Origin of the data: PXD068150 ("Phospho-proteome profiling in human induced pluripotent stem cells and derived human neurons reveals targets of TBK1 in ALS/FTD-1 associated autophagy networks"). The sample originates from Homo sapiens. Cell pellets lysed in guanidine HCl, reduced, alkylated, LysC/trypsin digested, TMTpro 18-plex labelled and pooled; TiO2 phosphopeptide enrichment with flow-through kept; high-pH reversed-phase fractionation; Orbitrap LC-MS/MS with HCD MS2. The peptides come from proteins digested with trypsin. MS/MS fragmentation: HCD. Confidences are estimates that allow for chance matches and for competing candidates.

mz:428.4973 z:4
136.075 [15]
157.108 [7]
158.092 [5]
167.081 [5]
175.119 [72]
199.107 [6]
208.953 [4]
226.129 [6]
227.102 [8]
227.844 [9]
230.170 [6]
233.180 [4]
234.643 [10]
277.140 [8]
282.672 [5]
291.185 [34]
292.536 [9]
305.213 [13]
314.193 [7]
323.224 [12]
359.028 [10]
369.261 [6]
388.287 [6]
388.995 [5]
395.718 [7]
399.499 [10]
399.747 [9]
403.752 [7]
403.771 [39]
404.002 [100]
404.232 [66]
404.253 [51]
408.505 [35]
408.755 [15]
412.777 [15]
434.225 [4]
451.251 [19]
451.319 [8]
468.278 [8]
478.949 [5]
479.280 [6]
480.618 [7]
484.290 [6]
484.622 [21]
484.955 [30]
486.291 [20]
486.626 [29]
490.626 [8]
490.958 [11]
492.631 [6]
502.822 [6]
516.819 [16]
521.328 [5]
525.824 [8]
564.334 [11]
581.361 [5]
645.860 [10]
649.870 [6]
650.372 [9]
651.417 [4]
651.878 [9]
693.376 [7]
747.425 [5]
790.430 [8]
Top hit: (tmtpro)-K(tmtpro)S(ph)PEIHRR 99%
Molecular formula: C59[13C]14H126N19[15N]4O21P
Calculated monoisotopic mass: 1709.9587 Da
Intensity explained: 56%
Cleavages seen: 5 of 7
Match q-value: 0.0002
Observed mass: 1709.960 Da
Residues the ladder does not order: P3-E4, H6-R7
Annotation:
ion	m/z
y1	175.12
y3	468.28
y3 2+	234.64
y4	581.36
y4 2+	291.19
y6 2+	404.23
b1 2+	369.26
y1-H2O	157.11
y1-NH3	158.09
y2-NH3	314.19
y3-NH3	451.25
y3-NH3 2+	226.13
y4-NH3	564.33
y4-NH3 2+	282.67
y5-NH3	693.38
y6-NH3	790.43
y6-NH3 2+	395.72
b2-H3PO4 2+	403.77
b4-H3PO4 2+	516.82
precursor-H3PO4 4+	404.00
int PE-CO	199.11
int PE	227.10
cleaved tag	305.21
precursor-H3PO4 4+ isotope	404.25